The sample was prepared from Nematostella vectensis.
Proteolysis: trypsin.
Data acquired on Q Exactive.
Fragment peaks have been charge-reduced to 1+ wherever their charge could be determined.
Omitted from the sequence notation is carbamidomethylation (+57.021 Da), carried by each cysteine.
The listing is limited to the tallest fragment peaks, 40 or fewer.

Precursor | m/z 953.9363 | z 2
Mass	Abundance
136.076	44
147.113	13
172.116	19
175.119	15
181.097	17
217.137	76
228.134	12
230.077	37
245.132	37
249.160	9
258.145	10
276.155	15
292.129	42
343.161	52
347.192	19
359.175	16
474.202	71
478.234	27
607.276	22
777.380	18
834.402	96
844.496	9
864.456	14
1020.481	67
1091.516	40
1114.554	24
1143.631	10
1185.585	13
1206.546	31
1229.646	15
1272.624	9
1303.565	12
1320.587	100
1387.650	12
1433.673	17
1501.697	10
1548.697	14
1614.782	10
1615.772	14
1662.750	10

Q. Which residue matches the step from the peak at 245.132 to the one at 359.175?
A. The match is asparagine (N): gap 114.043, residue mass 114.043.

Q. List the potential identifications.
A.
* MINDINDAWGGLEMAEK (very strong)

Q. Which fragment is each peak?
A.
ion	m/z
y1	147.113
y2	276.155
y3	347.192
y4	478.234
y5	607.276
y7	777.380
y8	834.402
y9	1020.481
y10	1091.516
y11	1206.546
y12	1320.587
y13	1433.673
y14	1548.697
y15	1662.750
b2	245.132
b3	359.175
b4	474.202
y2-H2O	258.145
y12-NH3	1303.565
a2	217.137
int IN	228.134
int ND	230.077
int IND	343.161

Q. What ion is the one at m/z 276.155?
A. m/z 276.155: y2, the last 2 residues (EK), charge 1+.

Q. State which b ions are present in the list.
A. b2, b3 and b4.

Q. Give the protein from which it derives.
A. Alpha actinin (NEMVEDRAFT_v1g206855, A7S4X0), residues 356 to 372; it is shared, with other genes numbering 1.

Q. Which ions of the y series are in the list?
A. y1, y2, y3, y4, y5, y7, y8, y9, y10, y11, y12, y13, y14 and y15.